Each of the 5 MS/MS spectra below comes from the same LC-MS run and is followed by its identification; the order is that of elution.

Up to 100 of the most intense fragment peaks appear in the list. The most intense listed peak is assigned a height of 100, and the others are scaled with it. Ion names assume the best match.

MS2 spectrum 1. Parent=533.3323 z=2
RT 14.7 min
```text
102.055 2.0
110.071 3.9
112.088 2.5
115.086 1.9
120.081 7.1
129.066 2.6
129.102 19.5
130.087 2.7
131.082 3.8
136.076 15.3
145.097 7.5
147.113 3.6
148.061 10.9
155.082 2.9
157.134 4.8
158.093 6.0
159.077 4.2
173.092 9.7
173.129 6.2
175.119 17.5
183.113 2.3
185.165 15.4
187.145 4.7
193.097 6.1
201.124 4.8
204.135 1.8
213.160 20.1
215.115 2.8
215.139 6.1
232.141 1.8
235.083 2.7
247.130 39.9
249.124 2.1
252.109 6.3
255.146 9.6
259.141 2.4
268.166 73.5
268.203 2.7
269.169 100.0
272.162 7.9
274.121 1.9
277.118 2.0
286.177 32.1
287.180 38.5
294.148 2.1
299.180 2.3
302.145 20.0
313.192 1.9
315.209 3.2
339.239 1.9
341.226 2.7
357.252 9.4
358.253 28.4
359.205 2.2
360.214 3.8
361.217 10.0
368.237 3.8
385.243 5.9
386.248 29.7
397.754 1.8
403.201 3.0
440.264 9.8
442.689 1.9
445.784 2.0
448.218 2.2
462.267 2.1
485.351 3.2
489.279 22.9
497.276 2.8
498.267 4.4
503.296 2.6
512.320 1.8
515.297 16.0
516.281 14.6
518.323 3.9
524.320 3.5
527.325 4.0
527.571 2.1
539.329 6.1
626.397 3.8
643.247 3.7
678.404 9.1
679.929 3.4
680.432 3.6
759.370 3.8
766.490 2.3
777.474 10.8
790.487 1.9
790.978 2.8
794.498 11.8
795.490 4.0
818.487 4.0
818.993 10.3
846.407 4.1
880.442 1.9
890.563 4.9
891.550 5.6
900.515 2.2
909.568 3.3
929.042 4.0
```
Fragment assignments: 175.119 = y1 +R, 440.264 = y4 +PAP, 539.329 = y5 +V, 159.077 = b2 +SA, 272.162 = b3 +I, 527.325 = b5 +VR, 626.397 = b6 +V, 794.498 = b8 +PA, 397.754 = b8++, 891.550 = b9 +P, 158.093 = y1-NH3, 255.146 = y2-NH3, 678.404 = y6-NH3, 890.563 = y8-NH3, 445.784 = y8-NH3++, 777.474 = b8-NH3, 131.082 = a2, 524.320 = parent-H2O++, 112.088 = imm R-NH3
Proposed sequence: SAIVRVPAPR, good
Modified residues: none | Calculated mass: 1064.6455 Da | Bond coverage: 6 of 9 | Protein: Glutamine synthetase (glnA, O59648) | Precursor neutral mass: 1064.650 Da

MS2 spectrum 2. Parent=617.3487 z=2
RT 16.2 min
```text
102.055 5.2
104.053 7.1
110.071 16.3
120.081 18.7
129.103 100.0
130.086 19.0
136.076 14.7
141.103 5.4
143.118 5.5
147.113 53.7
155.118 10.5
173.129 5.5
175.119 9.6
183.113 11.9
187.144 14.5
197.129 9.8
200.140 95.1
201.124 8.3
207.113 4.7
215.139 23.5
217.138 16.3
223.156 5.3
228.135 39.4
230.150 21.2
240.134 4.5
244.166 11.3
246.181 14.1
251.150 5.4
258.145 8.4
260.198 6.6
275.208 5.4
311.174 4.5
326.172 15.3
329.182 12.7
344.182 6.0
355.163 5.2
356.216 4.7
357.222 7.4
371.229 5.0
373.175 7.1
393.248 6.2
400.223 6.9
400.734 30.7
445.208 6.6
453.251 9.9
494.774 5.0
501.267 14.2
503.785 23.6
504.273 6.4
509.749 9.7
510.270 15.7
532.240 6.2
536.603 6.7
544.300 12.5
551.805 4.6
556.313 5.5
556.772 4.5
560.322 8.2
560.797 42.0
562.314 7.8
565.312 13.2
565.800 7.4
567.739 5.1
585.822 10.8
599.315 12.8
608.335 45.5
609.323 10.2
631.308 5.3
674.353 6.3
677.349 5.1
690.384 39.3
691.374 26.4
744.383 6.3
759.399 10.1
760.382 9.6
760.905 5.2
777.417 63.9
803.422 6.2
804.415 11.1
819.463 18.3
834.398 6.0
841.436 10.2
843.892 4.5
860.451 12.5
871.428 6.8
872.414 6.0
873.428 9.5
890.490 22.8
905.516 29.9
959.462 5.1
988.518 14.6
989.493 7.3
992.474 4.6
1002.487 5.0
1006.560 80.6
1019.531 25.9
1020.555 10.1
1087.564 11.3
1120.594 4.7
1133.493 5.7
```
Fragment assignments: 147.113 = y1 +K, 246.181 = y2 +V, 393.248 = y3 +F, 690.384 = y6 +PAE, 777.417 = y7 +S, 905.516 = y8 +K, 453.251 = y8++, 1006.560 = y9 +T, 503.785 = y9++, 560.322 = y10++ +I, 228.135 = b2 +NI, 329.182 = b3 +T, 544.300 = b5 +KS, 841.436 = b8 +PAE, 988.518 = b9 +F, 1087.564 = b10 +V, 129.103 = y1-H2O, 130.086 = y1-NH3, 504.273 = y4-H2O, 759.399 = y7-H2O, 760.382 = y7-NH3, 494.774 = y9-H2O++, 551.805 = y10-NH3++, 311.174 = b3-H2O, 200.140 = a2, 608.335 = parent-H2O++, 187.144 = int IT-CO, 197.129 = int IT-H2O, 215.139 = int IT, 230.150 = int TK, 445.208 = int PAEF, 102.055 = imm E, 120.081 = imm F
Proposed sequence: NITKSPAEFVK, firm
Modified residues: none | Calculated mass: 1232.6765 Da | Bond coverage: 8 of 10 | Protein: Type 2 DNA topoisomerase 6 subunit B (top6B, Q6LYK2) | Precursor neutral mass: 1232.683 Da

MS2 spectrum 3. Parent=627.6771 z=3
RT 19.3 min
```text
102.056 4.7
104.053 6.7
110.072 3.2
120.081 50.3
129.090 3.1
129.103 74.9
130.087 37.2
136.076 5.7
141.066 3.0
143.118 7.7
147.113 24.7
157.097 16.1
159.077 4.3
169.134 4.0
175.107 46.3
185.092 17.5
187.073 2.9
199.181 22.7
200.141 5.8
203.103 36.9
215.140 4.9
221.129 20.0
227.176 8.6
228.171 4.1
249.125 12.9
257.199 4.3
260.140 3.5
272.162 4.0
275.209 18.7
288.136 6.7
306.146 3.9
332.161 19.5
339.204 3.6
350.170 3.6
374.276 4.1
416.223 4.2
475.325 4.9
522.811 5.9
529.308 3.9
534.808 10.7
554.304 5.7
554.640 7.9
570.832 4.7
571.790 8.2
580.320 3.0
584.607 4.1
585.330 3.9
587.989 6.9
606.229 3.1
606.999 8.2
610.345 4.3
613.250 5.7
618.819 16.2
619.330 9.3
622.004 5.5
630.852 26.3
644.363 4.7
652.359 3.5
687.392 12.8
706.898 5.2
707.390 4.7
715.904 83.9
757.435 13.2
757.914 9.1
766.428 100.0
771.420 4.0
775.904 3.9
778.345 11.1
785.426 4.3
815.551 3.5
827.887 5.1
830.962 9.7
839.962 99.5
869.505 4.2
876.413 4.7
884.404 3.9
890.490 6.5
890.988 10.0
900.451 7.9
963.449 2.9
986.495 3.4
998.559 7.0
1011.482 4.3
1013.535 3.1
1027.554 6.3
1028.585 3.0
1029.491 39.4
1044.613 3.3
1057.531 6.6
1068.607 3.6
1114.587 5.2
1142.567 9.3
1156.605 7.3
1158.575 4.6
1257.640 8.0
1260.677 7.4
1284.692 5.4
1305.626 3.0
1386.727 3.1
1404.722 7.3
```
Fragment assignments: 147.113 = y1 +K, 275.209 = y2 +K, 374.276 = y3 +V, 475.325 = y4 +T, 815.551 = y7 +RAL, 1044.613 = y9 +ND, 522.811 = y9++, 580.320 = y10++ +D, 630.852 = y11++ +T, 687.392 = y12++ +I, 715.904 = y13++ +G, 766.428 = y14++ +T, 839.962 = y15++ +F, 890.490 = y16++ +T, 203.103 = b2 +TT, 350.170 = b3 +F, 129.103 = y1-H2O, 130.087 = y1-NH3, 257.199 = y2-H2O, 706.898 = y13-H2O++, 707.390 = y13-NH3++, 757.914 = y14-NH3++, 830.962 = y15-H2O++, 185.092 = b2-H2O, 332.161 = b3-H2O, 175.107 = a2, 622.004 = parent-NH3+++, 141.066 = int TG-H2O, 159.077 = int TG, 215.140 = int IT, 221.129 = int TF-CO, 228.171 = int VK, 249.125 = int TF, 272.162 = int TGI, 288.136 = int FTG-H2O, 306.146 = int FTG, 120.081 = imm F, 890.988 = y16++ M+1
Proposed sequence: TTFTGITDNDRALTVKK, firm
Modified residues: none | Calculated mass: 1880.0003 Da | Bond coverage: 13 of 16 | Protein: 3,4-dihydroxy-2-butanone 4-phosphate synthase (ribB, Q6M0T5) | Precursor neutral mass: 1880.009 Da

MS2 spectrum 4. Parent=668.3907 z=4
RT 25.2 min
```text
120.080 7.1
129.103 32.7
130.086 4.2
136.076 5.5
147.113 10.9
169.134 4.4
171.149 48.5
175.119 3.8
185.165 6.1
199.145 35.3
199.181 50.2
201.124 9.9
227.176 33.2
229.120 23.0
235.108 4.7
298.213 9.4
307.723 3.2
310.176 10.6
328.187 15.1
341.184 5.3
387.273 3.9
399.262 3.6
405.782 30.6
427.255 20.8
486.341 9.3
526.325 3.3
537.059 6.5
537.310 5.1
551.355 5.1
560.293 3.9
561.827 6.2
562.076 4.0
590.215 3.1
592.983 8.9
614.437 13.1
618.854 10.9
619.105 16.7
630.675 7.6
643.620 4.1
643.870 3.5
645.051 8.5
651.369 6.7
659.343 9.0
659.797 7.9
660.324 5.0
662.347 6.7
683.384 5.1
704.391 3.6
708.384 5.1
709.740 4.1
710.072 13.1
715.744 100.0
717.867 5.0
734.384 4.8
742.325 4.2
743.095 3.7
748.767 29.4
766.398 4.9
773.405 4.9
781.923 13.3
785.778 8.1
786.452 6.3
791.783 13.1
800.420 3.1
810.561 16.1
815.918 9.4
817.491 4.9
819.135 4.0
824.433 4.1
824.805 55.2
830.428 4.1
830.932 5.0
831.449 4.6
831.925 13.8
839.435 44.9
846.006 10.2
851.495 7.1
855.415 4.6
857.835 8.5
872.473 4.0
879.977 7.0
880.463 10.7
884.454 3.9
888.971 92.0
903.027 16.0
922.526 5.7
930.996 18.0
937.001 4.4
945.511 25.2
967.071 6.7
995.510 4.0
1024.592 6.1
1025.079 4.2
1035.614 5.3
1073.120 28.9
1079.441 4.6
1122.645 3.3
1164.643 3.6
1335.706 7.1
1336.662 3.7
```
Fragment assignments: 175.119 = y1 +R, 387.273 = y3 +LV, 486.341 = y4 +V, 614.437 = y5 +K, 307.723 = y5++, 810.561 = y7 +PV, 405.782 = y7++, 817.491 = y14++, 846.006 = y15++ +G, 903.027 = y16++ +N, 967.071 = y17++ +K, 645.051 = y17+++, 1024.592 = y18++ +D, 1073.120 = y19++ +P, 715.744 = y19+++, 1122.645 = y20++ +V, 748.767 = y20+++, 791.783 = y21+++ +E, 824.805 = y22+++ +V, 618.854 = y22++++, 857.835 = y23+++ +V, 643.620 = y23++++, 199.145 = b2 +VV, 298.213 = b3 +V, 427.255 = b4 +E, 526.325 = b5 +V, 930.996 = b17++, 171.149 = a2, 399.262 = a4, 201.124 = int VE-CO, 229.120 = int VE, 310.176 = int VVE-H2O, 328.187 = int VVE, 341.184 = int PDK, 619.105 = y22++++ M+1, 643.870 = y23++++ M+1
Proposed sequence: VVVEVPDKNGPIVRENDPVKVLVR, firm
Modified residues: none | Calculated mass: 2669.5228 Da | Bond coverage: 15 of 23 | Protein: A-type ATP synthase subunit F (atpF, Q6LYE8) | Precursor neutral mass: 2669.534 Da

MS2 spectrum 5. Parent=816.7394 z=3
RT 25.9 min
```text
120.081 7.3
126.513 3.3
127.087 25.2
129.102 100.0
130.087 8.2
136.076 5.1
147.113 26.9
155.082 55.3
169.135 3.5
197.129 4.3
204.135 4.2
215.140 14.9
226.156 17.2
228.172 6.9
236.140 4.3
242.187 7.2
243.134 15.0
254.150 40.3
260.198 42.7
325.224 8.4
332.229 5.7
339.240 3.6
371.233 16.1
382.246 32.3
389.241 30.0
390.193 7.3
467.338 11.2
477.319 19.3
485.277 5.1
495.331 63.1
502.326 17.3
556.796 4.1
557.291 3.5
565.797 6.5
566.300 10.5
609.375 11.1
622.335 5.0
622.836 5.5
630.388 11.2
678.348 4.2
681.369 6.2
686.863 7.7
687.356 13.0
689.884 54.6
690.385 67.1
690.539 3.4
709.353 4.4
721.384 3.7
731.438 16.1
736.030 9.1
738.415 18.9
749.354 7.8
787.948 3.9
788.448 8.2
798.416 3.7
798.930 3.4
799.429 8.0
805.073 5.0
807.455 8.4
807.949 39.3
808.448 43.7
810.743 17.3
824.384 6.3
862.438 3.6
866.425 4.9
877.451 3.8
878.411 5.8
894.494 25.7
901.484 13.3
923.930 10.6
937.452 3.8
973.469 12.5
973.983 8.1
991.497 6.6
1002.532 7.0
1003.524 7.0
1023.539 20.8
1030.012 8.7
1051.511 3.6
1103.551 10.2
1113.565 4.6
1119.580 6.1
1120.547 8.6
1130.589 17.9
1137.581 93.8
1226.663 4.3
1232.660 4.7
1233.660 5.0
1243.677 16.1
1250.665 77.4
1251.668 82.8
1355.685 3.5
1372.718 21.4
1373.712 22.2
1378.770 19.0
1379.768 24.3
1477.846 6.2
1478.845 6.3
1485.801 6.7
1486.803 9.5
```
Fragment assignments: 147.113 = y1 +K, 204.135 = y2 +G, 332.229 = y3 +K, 709.353 = y6 +DFD, 824.384 = y7 +D, 937.452 = y8 +L, 1051.511 = y9 +N, 866.425 = y15++, 923.930 = y16++ +D, 973.469 = y17++ +V, 1030.012 = y18++ +L, 1103.551 = y19++ +F, 736.030 = y19+++, 243.134 = b2 +EL, 129.102 = y1-H2O, 130.087 = y1-NH3, 485.277 = b4-H2O, 215.140 = a2, 810.743 = parent-H2O+++, 120.081 = imm F
Proposed sequence: ELFLVDHAEKSQNLDDFDKGK, good
Modified residues: none | Calculated mass: 2447.1969 Da | Bond coverage: 12 of 20 | Protein: inorganic diphosphatase (ppaC, Q6M0Q0) | Precursor neutral mass: 2447.196 Da
Probable second peptide in the scan: GPVKINEYTQIELK, charge 2, m/z 816.45; its peaks: 155.082 = b2, 254.150 = b3, 260.198 = y2, 382.246 = b4, 389.241 = y3, 495.331 = b5, 502.326 = y4, 609.375 = b6, 630.388 = y5, 738.415 = b7, 894.494 = y7, 901.484 = b8, 1002.532 = b9, 1023.539 = y8, 1130.589 = b10, 1137.581 = y9, 1243.677 = b11, 1250.665 = y10, 1372.718 = b12, 1378.770 = y11, 1485.801 = b13

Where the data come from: The study's record names Nitratidesulfovibrio vulgaris str. Hildenborough and Methanococcus maripaludis S2. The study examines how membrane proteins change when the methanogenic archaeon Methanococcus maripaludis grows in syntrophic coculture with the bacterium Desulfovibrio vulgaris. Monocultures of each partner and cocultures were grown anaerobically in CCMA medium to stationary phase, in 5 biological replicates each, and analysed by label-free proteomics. The sample: treatment: monoculture; material: whole cells; medium: CCMA medium, anaerobic, 37 °C; time: stationary phase. Protein digestion was performed with trypsin. MS2 spectra: HCD, acquired on Orbitrap Exploris 480.